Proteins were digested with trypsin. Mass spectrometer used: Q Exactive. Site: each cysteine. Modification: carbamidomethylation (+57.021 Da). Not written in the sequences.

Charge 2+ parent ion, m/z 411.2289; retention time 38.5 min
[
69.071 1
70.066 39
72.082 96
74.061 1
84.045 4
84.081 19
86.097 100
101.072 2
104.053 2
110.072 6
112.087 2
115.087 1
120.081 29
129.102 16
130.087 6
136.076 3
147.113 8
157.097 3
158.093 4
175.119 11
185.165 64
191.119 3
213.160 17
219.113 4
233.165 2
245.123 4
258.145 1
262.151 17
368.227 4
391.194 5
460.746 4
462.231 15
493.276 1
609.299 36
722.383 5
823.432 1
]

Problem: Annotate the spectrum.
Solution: y1 (175.12), y2 (262.15), y3 (391.19), y4 (462.23), y5 (609.30), y6 (722.38), b2 (213.16), y1-17 (158.09), y2-17 (245.12), a2 (185.17), internal FA-28 (191.12), internal FA (219.11), immonium V (72.08), immonium E-18 (84.05), immonium L/I (86.10), immonium R-17 (112.09), immonium F (120.08)

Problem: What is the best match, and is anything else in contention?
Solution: VLFAESR
Match probability: 0.99
Could also be: n/a

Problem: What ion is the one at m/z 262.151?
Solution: m/z 262.151, ion y2, the last 2 residues (SR), charge 1+.

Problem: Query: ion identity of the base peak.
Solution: Identity of m/z 86.097: immonium L/I - the immonium ion of leucine or isoleucine.

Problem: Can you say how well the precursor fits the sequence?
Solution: -1.3 ppm, based on a calculated m/z of 411.2294.